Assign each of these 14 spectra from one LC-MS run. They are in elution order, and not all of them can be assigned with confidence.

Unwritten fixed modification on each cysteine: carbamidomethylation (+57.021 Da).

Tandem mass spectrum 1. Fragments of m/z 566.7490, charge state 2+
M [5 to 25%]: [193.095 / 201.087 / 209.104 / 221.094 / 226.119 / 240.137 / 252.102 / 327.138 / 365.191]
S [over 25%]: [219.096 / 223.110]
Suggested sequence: IGGHAEEYGAE
Confidence in the match: 0.60
Other possibilities: something unlisted [0.40]
Fragment ions: 219.096 y(2), 365.191 b(4), 201.087 y(2)-H2O, 193.095 int. YG-CO, 209.104 int. HA, 221.094 int. YG

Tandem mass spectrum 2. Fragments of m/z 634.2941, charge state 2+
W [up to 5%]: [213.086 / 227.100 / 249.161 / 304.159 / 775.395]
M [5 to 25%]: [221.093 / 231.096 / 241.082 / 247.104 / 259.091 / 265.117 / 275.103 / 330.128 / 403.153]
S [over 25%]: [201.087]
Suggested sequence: AEEYGAETLER
Confidence in the match: 0.70
Other possibilities: something unlisted [0.30]
Fragment ions: 304.159 y(2), 775.395 y(7), 201.087 b(2), 330.128 b(3), 213.086 int. ET-H2O, 221.093 int. YG, 231.096 int. ET, 241.082 int. EE-H2O, 259.091 int. EE

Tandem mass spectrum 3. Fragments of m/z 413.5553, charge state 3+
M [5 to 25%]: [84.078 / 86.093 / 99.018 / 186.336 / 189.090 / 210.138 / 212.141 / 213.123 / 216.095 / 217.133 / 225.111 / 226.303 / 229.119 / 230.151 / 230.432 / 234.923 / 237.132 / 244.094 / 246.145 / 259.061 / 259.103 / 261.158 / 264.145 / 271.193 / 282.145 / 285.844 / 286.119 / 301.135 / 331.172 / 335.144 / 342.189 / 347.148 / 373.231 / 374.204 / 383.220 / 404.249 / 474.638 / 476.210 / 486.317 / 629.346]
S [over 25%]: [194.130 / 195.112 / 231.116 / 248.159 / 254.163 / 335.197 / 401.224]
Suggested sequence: RPFLDQFSTK
Confidence in the match: 0.85
Other possibilities: something unlisted [0.15]
Fragment ions: 248.159 y(2), 335.197 y(3), 254.163 b(2), 401.224 b(3), 629.346 b(5), 230.151 y(2)-H2O, 237.132 b(2)-NH3, 383.220 b(3)-H2O, 373.231 a(3), 189.090 int. ST, 229.119 int. LD, 244.094 int. DQ

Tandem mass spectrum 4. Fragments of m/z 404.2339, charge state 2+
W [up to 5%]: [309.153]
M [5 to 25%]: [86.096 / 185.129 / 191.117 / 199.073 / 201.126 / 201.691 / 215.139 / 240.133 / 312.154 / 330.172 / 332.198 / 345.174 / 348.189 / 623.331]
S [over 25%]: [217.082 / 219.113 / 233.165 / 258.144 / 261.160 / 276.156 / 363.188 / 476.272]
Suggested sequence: LAFLSQ[Deamidated]K
Confidence in the match: 0.75
Other possibilities: something unlisted [0.25]
Fragment ions: 276.156 y(2), 363.188 y(3), 476.272 y(4), 185.129 b(2), 332.198 b(3), 258.144 y(2)-H2O, 345.174 y(3)-H2O, 86.096 imm L/I

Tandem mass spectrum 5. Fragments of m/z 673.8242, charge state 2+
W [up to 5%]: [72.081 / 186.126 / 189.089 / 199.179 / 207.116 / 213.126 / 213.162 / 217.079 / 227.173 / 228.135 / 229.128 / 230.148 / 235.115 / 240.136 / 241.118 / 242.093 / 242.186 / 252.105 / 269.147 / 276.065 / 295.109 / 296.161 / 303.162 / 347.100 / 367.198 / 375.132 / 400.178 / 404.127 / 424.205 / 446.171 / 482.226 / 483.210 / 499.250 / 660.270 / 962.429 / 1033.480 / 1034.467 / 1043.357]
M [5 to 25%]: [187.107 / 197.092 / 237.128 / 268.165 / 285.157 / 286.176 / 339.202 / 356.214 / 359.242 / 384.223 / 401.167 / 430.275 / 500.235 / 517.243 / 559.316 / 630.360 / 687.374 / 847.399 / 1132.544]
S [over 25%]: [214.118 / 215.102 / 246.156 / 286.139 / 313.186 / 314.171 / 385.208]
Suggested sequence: VN[Deamidated]VADCGAEALAR
Confidence in the match: 0.98
Other possibilities: none found
Fragment ions: 246.156 y(2), 359.242 y(3), 430.275 y(4), 559.316 y(5), 630.360 y(6), 687.374 y(7), 847.399 y(8), 424.205 y(8)++, 962.429 y(9), 1033.480 y(10), 517.243 y(10)++, 1132.544 y(11), 215.102 b(2), 314.171 b(3), 385.208 b(4), 500.235 b(5), 660.270 b(6), 229.128 y(2)-NH3, 197.092 b(2)-H2O, 296.161 b(3)-H2O, 367.198 b(4)-H2O, 482.226 b(5)-H2O, 483.210 b(5)-NH3, 187.107 a(2), 286.176 a(3), 276.065 int. DC, 286.139 int. N[Deamidated]VA, 347.100 int. ADC, 401.167 int. N[Deamidated]VAD, 446.171 int. VADC, 72.081 imm V

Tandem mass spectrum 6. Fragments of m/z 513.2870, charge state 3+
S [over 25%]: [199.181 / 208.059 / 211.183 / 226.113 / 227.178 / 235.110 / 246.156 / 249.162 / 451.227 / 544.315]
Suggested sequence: ALHELPGLYAVQAR
Confidence in the match: 0.50
Other possibilities: something unlisted [0.50]
Fragment ions: 246.156 y(2), 544.315 y(5), 451.227 b(4)

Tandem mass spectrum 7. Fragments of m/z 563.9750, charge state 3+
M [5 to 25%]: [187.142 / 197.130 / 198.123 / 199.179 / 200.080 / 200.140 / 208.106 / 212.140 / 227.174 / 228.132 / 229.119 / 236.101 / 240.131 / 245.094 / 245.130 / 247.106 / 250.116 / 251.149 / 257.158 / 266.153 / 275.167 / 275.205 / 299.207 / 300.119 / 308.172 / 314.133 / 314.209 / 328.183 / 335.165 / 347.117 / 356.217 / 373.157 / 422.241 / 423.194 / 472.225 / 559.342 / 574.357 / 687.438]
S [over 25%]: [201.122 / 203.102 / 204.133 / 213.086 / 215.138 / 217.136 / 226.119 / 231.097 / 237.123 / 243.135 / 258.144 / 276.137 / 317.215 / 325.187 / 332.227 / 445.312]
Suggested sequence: M[Oxidation]PQVSTETLLEIGKK
Confidence in the match: 0.60
Other possibilities: MP[Oxidation]QVSTETLLEIGKK [0.10]; something unlisted [0.30]
Fragment ions for the first candidate: 275.205 y(2), 332.227 y(3), 445.312 y(4), 574.357 y(5), 687.438 y(6), 245.094 b(2), 373.157 b(3), 472.225 b(4)

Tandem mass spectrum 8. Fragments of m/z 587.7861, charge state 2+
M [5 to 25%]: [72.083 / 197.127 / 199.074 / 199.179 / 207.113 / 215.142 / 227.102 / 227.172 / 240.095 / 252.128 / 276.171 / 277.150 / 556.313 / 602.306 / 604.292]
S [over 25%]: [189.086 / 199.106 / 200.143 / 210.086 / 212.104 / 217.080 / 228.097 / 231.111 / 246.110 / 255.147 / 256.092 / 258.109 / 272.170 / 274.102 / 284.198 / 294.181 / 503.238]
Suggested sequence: DGTLWVACPR
Confidence in the match: 0.70
Other possibilities: something unlisted [0.30]
Fragment ions: 272.170 y(2), 503.238 y(4), 602.306 y(5), 274.102 b(3), 255.147 y(2)-NH3, 256.092 b(3)-H2O, 246.110 a(3), 72.083 imm V

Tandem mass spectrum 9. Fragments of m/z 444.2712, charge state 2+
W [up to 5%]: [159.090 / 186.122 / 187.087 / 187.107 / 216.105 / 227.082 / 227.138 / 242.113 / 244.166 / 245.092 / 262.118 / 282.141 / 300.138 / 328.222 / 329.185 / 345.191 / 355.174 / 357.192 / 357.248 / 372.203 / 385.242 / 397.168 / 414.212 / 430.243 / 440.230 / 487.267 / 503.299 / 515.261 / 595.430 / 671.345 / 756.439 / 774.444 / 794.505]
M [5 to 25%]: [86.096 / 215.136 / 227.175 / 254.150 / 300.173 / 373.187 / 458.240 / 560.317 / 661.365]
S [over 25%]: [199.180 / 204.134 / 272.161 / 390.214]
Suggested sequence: LITGLWGK
Confidence in the match: 0.99
Other possibilities: none found
Fragment ions: 204.134 y(2), 390.214 y(3), 503.299 y(4), 560.317 y(5), 661.365 y(6), 774.444 y(7), 227.175 b(2), 328.222 b(3), 385.242 b(4), 186.122 y(2)-H2O, 187.107 y(2)-NH3, 372.203 y(3)-H2O, 373.187 y(3)-NH3, 756.439 y(7)-H2O, 199.180 a(2), 357.248 a(4), 215.136 int. IT, 254.150 int. ITG-H2O, 272.161 int. ITG, 357.192 int. GLW, 414.212 int. GLWG, 458.240 int. TGLW, 86.096 imm L/I, 159.090 imm W

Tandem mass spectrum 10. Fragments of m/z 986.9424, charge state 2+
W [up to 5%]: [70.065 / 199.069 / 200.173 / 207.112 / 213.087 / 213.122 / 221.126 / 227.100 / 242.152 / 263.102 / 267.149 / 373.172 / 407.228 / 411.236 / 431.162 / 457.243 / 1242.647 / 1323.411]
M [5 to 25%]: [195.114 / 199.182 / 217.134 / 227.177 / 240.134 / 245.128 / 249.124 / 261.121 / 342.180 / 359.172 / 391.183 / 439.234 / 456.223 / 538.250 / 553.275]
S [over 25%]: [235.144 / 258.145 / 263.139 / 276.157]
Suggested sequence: YVPPPFNPDM[Oxidation]FNFDEK
Confidence in the match: 0.70
Other possibilities: YVPPP[Oxidation]FNPDMFNFDEK [0.05]; YVPPPFNP[Oxidation]DMFNFDEK [0.05]; something unlisted [0.20]
Fragment ions for the first candidate: 276.157 y(2), 391.183 y(3), 538.250 y(4), 263.139 b(2), 457.243 b(4), 258.145 y(2)-H2O, 373.172 y(3)-H2O, 245.128 b(2)-H2O, 342.180 b(3)-H2O, 439.234 b(4)-H2O, 235.144 a(2), 195.114 int. PP, 213.087 int. PD, 263.102 int. FD, 359.172 int. PFN, 456.223 int. PPFN, 553.275 int. PPPFN, 70.065 imm P

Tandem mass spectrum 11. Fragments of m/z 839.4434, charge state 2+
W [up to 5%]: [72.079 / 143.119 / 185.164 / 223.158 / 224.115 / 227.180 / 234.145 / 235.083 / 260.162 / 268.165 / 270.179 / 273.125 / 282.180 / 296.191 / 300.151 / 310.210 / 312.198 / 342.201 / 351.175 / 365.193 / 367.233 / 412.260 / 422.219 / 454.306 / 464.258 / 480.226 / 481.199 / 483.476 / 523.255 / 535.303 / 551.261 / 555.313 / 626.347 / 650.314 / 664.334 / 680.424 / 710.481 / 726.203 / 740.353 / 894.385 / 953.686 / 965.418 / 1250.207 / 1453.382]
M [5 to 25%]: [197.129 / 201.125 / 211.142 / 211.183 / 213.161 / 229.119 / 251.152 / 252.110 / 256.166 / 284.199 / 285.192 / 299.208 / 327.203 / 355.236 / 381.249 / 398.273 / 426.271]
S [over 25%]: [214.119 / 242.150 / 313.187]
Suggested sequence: unassigned

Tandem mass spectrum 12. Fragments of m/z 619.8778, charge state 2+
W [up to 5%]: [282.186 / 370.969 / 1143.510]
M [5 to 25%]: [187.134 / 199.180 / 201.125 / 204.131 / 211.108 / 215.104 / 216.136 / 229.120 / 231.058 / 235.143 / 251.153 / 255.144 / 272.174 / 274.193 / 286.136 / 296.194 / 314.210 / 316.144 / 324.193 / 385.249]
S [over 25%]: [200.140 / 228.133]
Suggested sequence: LNLDVSVLLPR
Confidence in the match: 0.45
Other possibilities: something unlisted [0.55]
Fragment ions: 272.174 y(2), 385.249 y(3), 228.133 b(2), 255.144 y(2)-NH3, 211.108 b(2)-NH3, 324.193 b(3)-NH3, 200.140 a(2), 201.125 int. LD-CO, 215.104 int. DV, 229.120 int. LD

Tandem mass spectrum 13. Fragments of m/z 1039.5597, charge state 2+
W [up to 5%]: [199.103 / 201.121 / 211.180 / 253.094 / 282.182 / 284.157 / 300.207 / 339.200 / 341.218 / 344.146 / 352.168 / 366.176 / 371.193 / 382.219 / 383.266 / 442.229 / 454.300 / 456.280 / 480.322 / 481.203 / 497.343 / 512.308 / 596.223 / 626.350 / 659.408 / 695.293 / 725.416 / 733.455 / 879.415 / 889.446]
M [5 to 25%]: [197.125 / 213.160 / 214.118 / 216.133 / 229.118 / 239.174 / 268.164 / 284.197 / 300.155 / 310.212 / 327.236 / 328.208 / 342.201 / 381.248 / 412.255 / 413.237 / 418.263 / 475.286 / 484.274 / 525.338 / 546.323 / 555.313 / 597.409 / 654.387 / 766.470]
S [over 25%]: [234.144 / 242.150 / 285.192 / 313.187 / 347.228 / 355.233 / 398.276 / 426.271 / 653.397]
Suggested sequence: VAAALVEAVN[Deamidated]HIDDIAGALSK
Confidence in the match: 0.90
Other possibilities: none found
Fragment ions: 234.144 y(2), 347.228 y(3), 418.263 y(4), 475.286 y(5), 546.323 y(6), 659.408 y(7), 242.150 b(3), 313.187 b(4), 426.271 b(5), 525.338 b(6), 654.387 b(7), 725.416 b(8), 216.133 y(2)-H2O, 285.192 a(4), 398.276 a(5), 497.343 a(6), 201.121 int. LS, 213.160 int. LV, 214.118 int. AAA, 229.118 int. VE, 253.094 int. N[Deamidated]H, 284.197 int. ALV, 300.155 int. VEA, 342.201 int. LVE, 344.146 int. IDD, 355.233 int. AALV, 366.176 int. N[Deamidated]HI, 413.237 int. ALVE, 481.203 int. N[Deamidated]HID

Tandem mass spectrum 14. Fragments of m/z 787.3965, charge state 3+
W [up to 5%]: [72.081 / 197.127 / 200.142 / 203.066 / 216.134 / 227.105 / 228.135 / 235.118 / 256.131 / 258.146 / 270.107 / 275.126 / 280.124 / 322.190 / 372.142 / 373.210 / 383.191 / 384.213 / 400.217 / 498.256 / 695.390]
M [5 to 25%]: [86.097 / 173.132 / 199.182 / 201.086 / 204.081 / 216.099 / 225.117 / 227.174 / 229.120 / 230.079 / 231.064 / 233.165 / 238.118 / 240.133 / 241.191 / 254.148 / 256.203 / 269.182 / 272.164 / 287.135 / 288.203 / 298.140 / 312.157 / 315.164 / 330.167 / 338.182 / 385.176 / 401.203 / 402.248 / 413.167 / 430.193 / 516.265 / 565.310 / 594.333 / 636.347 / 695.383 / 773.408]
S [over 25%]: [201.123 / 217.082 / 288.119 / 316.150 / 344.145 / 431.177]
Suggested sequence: SLDN[Deamidated]ISQ[Deamidated]ALSELSNLHAYNLR
Confidence in the match: 0.25
Other possibilities: SLDN[Deamidated]ISQALSELSN[Deamidated]LHAYNLR [0.25]; SLDNISQ[Deamidated]ALSELSN[Deamidated]LHAYNLR [0.20]; SLDN[Deamidated]ISQALSELSNLHAYNLR as its M+1 isotope [0.10]; something unlisted [0.20]
Fragment ions for the first candidate: 288.203 y(2), 402.248 y(3), 565.310 y(4), 636.347 y(5), 773.408 y(6), 201.123 b(2), 316.150 b(3), 431.177 b(4), 298.140 b(3)-H2O, 413.167 b(4)-H2O, 201.086 int. Q[Deamidated]A, 217.082 int. SQ[Deamidated], 228.135 int. NL, 229.120 int. LD, 270.107 int. SQ[Deamidated]A-H2O, 288.119 int. SQ[Deamidated]A, 312.157 int. ISQ[Deamidated]-H2O, 315.164 int. LSN, 322.190 int. LHA, 330.167 int. ISQ[Deamidated], 344.145 int. LDN[Deamidated], 401.203 int. ISQ[Deamidated]A, 86.097 imm L/I

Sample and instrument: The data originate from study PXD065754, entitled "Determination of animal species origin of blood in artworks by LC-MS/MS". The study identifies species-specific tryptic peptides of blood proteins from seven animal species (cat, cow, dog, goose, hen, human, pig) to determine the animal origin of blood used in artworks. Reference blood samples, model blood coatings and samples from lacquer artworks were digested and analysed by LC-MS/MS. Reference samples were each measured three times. Experimental condition: extract: tryptic peptide digest. For digestion, trypsin was used. Recorded on timsTOF HT.